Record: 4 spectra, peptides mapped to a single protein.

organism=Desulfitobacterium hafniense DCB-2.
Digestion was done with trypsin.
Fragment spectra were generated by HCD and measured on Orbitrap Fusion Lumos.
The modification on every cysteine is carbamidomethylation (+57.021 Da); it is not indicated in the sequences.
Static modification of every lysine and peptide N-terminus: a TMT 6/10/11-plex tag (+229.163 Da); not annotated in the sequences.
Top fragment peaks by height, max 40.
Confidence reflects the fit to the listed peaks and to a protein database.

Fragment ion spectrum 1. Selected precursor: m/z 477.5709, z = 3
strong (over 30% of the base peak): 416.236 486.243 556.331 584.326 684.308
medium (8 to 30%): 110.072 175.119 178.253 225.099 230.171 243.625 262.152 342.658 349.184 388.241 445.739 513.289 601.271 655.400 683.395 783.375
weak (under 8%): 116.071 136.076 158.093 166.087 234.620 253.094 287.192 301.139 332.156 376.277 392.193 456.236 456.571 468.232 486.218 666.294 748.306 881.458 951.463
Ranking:
1) GEPAVM[Oxidation]DHSSR | near certain
Marked peaks:
y1	175.12
y2	262.15
y3	349.18
y4	486.24
y4(2+)	243.63
y5	601.27
y5(2+)	301.14
y6	748.31
b1	287.19
b2	416.24
b3	513.29
b4	584.33
b5	683.40
y1-NH3	158.09
y3-NH3	332.16
y4-H2O	468.23
y4-H2O(2+)	234.62
y6-CH4SO	684.31
y7-CH4SO	783.38
y9-CH4SO	951.46
b7-CH4SO	881.46
a2	388.24
a4	556.33
a5	655.40
p-CH4SO(3+)	456.24
int HS	225.10
int DH	253.09
imm(H)	110.07
whole tag	230.17
p-CH4SO(3+) M+1	456.57

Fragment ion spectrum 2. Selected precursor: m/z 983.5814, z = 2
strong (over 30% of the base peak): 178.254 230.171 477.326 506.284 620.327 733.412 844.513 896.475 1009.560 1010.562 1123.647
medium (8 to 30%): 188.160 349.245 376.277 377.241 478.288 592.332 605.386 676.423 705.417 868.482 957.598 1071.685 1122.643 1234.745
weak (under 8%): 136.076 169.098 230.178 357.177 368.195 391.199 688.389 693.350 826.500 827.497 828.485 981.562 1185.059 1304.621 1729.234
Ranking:
1) FENLYLLPAAQTK | near certain
Marked peaks:
y1	376.28
y2	477.33
y3	605.39
y4	676.42
y6	844.51
y7	957.60
b1	377.24
b2	506.28
b3	620.33
b4	733.41
b5	896.48
b6	1009.56
b7	1122.64
y6-H2O	826.50
a1	349.25
a2	478.29
a3	592.33
a4	705.42
a5	868.48
a6	981.56
int PA	169.10
int ENL	357.18
int PAAQ	368.20
int NLY	391.20
imm(Y)	136.08
whole tag	230.17
b6 M+1	1010.56

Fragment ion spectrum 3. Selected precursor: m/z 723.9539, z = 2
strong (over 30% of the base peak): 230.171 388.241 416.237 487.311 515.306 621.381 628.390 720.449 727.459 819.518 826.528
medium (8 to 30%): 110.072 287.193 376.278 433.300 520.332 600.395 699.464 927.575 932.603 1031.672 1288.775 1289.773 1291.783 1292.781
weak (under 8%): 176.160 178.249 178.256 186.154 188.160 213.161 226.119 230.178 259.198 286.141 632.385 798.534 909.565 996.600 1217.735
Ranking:
1) GEVIVVTSGK | near certain
Marked peaks:
y1	376.28
y2	433.30
y3	520.33
y4	621.38
y5	720.45
y6	819.52
y7	932.60
y8	1031.67
b1	287.19
b2	416.24
b3	515.31
b4	628.39
b5	727.46
b6	826.53
b7	927.58
b7-H2O	909.57
b8-H2O	996.60
a1	259.20
a2	388.24
a3	487.31
a4	600.40
a5	699.46
a6	798.53
int VI	213.16
whole tag	230.17

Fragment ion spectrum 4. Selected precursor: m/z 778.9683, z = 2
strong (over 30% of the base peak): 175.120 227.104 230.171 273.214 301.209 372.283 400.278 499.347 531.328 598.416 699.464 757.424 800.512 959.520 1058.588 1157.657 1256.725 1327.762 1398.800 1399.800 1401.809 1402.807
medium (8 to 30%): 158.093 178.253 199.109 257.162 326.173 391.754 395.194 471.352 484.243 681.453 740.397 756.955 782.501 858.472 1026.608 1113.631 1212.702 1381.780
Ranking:
1) AVVVTTPEVSAVR | near certain
Marked peaks:
y1	175.12
y5	531.33
y7	757.42
y8	858.47
y9	959.52
y10	1058.59
y11	1157.66
y12	1256.73
b1	301.21
b2	400.28
b3	499.35
b4	598.42
b5	699.46
b6	800.51
b8	1026.61
b10	1212.70
y1-NH3	158.09
y2-NH3	257.16
y7-NH3	740.40
b5-H2O	681.45
b6-H2O	782.50
a1	273.21
a2	372.28
a3	471.35
int TP	199.11
int PE	227.10
int PEV	326.17
int PEVSA	484.24
whole tag	230.17

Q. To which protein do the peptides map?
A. Septum site-determining protein MinD (Dhaf_4346, B8FUT1).

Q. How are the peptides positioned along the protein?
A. GEVIVVTSGK (2-11), FENLYLLPAAQTK (80-92), AVVVTTPEVSAVR (138-150), GEPAVMDHSSR (215-225).

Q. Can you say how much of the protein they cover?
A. That is 47 of 264 residues, so 18%.